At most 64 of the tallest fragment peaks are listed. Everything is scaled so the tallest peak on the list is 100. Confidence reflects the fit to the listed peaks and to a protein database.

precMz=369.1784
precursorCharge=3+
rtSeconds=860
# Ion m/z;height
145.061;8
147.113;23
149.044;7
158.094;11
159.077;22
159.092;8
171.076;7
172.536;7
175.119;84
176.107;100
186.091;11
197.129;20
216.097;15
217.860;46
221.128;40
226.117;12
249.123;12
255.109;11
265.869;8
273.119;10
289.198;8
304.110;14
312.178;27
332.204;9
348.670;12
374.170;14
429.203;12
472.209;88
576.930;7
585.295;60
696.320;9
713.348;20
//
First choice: FTGSQIC[Carbamidomethyl]HR
Match probability: 99%
PTMs: carbamidomethylation on C7
Molecular formula: C46H72N16O14S
Theoretical neutral mass: 1104.5135 Da
Precursor error: -0.1 ppm
Matched intensity: 59%
From protein: Cytochrome b-c1 complex subunit 1, mitochondrial (UQCRC1, P31800)
Position in protein: 270-278
Neutral mass: 1104.513 Da
Residues whose order the peaks leave open: F1-T2, G3-S4
Peak assignments: 145.061 int(GS), 158.094 y1-NH3, 159.077 int(TG), 175.119 y1, 216.097 int(SQ), 221.128 a2, 249.123 b2, 255.109 int(GSQ-H2O), 273.119 int(GSQ), 312.178 y2, 348.670 y5-NH3++, 429.203 y7++, 472.209 y3, 585.295 y4, 696.320 y5-NH3, 713.348 y5

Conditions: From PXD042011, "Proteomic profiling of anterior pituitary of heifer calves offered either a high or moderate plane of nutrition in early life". The origin of the sample is Bos taurus. Sample conditions: material: anterior pituitary; treatment: high plane of nutrition; time: 21 weeks of age. Protease for the digest: trypsin. Fragmentation: HCD; instrument: Q Exactive HF.